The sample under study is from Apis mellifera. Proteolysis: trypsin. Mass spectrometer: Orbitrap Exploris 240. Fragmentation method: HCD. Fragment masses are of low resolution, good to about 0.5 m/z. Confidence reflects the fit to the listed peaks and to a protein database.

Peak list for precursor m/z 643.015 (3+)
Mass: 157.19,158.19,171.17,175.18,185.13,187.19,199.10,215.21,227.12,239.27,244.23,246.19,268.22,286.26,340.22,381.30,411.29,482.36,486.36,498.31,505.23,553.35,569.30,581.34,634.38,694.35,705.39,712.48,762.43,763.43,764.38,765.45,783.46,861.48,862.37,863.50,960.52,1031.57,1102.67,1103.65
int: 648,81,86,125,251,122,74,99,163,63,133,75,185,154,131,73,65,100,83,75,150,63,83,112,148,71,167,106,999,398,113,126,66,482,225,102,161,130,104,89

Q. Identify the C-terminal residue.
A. Arginine, written R.

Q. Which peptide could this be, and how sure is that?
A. AITLSPELAAVVGAEQMAR [secure, 99%]

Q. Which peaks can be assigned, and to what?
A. 157.19: a_2 or y_1-H2O | 175.18: y_1 | 185.13: b_2 | 246.19: y_2 | 268.22: b_3-H2O | 286.26: b_3 | 381.30: b_4-H2O | 486.36: b_5 | 505.23: y_4 | 634.38: y_5 | 694.35: b_7-H2O | 705.39: y_6 | 712.48: b_7 | 762.43: y_7 | 763.43: y_7 M+1 | 861.48: y_8 | 862.37: y_8 M+1 | 960.52: y_9 | 1031.57: y_10 | 1102.67: y_11 | 1103.65: y_11 M+1

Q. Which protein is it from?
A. Upstream activation factor subunit spp27 (408520, A0A7M7R4L6), residues 188 to 206.

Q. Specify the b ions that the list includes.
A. b2, b3, b5 and b7.